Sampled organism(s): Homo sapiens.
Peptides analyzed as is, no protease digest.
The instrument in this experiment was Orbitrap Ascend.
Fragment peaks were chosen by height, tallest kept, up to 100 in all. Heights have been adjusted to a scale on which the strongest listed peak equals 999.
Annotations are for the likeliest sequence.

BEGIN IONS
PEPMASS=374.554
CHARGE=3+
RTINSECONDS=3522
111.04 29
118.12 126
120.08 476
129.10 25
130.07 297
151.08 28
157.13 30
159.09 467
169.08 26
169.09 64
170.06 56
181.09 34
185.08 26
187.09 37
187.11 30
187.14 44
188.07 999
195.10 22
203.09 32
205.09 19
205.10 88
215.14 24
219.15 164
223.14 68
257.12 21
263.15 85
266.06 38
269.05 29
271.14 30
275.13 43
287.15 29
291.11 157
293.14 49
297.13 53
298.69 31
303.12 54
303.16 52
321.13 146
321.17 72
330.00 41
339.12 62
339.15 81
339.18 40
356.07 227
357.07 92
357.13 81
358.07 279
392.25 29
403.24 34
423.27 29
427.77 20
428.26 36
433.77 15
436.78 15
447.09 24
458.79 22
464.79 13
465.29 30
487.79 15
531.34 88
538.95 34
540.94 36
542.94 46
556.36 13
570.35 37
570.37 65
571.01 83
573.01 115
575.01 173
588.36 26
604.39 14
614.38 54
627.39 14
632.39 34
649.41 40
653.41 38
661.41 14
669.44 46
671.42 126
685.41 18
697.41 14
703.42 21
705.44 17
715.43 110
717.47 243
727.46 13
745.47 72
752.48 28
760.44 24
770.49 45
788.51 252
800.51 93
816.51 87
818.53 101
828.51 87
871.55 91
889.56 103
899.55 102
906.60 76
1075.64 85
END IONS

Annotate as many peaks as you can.
- 205.10: y1 +W
- 487.79: y8^2
- 403.24: b3 +FVR
- 531.34: b4 +K
- 632.39: b5 +T
- 745.47: b6 +L
- 816.51: b7 +A
- 187.09: y1-H2O
- 614.38: b5-H2O
- 727.46: b6-H2O
- 899.55: b8-H2O
- 219.15: a2
- 604.39: a5
- 717.47: a6
- 788.51: a7
- 120.08: F immonium
- 159.09: W immonium

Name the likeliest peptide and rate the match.
FVRKTLATW [confident]